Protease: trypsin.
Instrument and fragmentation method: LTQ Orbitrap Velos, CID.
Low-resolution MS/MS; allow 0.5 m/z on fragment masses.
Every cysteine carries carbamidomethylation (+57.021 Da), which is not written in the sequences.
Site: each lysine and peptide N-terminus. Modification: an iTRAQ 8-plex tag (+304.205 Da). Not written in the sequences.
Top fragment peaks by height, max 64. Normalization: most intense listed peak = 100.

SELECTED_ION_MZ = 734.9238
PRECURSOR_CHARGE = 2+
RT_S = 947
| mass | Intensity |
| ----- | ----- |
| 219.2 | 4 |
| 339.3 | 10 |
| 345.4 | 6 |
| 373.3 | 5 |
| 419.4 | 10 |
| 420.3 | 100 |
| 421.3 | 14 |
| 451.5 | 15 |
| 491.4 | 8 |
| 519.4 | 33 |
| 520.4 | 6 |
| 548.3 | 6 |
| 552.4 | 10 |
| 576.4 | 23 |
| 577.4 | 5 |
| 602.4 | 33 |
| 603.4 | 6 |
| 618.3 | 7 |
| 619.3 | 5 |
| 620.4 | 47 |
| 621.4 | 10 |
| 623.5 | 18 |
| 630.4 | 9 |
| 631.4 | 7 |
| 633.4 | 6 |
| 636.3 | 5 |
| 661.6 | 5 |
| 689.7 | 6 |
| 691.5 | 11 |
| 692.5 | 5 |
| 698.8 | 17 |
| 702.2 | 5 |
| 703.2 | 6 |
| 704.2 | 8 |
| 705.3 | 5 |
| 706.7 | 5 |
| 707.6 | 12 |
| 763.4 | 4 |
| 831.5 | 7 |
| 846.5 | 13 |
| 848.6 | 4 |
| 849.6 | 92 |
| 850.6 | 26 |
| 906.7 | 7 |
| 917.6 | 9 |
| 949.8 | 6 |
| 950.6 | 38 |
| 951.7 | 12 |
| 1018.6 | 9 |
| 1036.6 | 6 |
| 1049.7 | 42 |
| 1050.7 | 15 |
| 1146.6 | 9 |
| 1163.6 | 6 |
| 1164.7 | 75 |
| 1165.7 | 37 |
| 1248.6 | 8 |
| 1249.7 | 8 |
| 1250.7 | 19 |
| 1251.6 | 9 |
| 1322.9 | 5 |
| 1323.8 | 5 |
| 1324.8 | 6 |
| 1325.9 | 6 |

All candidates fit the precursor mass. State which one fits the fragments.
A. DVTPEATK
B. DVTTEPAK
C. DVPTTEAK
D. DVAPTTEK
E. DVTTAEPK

Option A: DVTPEATK. Matched b and y ions by option: 12 for A, 10 for B, 6 for C, 6 for D and 9 for E.

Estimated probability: 0.99
Annotation: b(1) (420.3), b(1) 13C (421.3), y(1) (451.5), a(2) (491.4), b(2) (519.4), b(2) 13C (520.4), y(2) (552.4), b(3)-H2O (602.4), b(3) (620.4), b(3) 13C (621.4), y(3) (623.5), y(5)-H2O (831.5), b(5) (846.5), y(5) (849.6), y(5) 13C (850.6), b(6) (917.6), y(6) (950.6), y(6) 13C (951.7), b(7) (1018.6), y(7) (1049.7), y(7) 13C (1050.7)